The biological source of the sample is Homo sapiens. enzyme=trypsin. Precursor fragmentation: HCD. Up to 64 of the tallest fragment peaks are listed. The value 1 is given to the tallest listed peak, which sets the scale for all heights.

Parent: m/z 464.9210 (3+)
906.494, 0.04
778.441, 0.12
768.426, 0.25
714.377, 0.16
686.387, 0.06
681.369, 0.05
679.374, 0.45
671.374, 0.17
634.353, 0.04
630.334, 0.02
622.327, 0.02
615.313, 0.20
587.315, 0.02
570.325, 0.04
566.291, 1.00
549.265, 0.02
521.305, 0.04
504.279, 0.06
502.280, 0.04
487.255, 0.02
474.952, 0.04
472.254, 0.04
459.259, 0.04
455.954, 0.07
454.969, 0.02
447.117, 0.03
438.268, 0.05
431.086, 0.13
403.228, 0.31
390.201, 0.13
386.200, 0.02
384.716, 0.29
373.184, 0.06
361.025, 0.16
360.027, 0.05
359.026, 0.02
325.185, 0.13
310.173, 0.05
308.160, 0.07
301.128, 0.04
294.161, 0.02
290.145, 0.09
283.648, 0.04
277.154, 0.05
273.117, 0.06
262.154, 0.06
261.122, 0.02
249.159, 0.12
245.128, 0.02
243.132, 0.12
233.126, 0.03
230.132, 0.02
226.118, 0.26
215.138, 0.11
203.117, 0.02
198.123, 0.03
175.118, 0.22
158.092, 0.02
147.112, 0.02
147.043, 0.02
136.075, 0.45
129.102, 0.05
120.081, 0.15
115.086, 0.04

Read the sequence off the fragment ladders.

The precursor ion at m/z 464.9210 carries charge 3+, so its neutral mass is 1391.741 Da.

Starting from water plus a proton (19.018), the y series reads from the C-terminus:
y1 175.118: +156.100 = R
y2 290.145: +115.027 = D
y3 403.228: +113.083 = L/I
y4 566.291: +163.063 = Y
y5 679.374: +113.083 = L/I
y6 778.441: +99.067 = V
y7 906.494: +128.053 = Q
From the last y ion to the intact peptide (MH+): 486.25 = a gap, left open

b series, N-terminal residue first, counted from a proton (1.007):
b2 243.132: +242.125 = perhaps E + L/I, or K + N (order unknown)
b3 390.201: +147.069 = F
b4 487.255: +97.054 = P
b5 615.313: +128.058 = Q
b6 714.377: +99.064 = V

From these steps alone: (242.125 Da)FPQVLYLDR. L = Leu or Ile.

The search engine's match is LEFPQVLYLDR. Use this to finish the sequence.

The gap of 242.125 is LE, calculated 242.127.
Its calculated mass is 1391.745 Da, and the precursor gives 1391.741.

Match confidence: 0.99
Ions assigned:
175.12: y1 +R
290.15: y2 +D
403.23: y3 +L
566.29: y4 +Y
283.65: y4^2+
679.37: y5 +L
778.44: y6 +V
906.49: y7 +Q
502.28: y8^2+ +P
243.13: b2 +LE
390.20: b3 +F
487.26: b4 +P
615.31: b5 +Q
714.38: b6 +V
158.09: y1-NH3
273.12: y2-NH3
386.20: y3-NH3
549.27: y4-NH3
215.14: a2
459.26: a4
587.32: a5
686.39: a6
198.12: int PQ-CO
226.12: int PQ
245.13: int FP
249.16: int LY-CO
277.15: int LY
325.19: int PQV
373.18: int FPQ
438.27: int PQVL
472.25: int FPQV
504.28: int QVLY
120.08: imm. F
136.08: imm. Y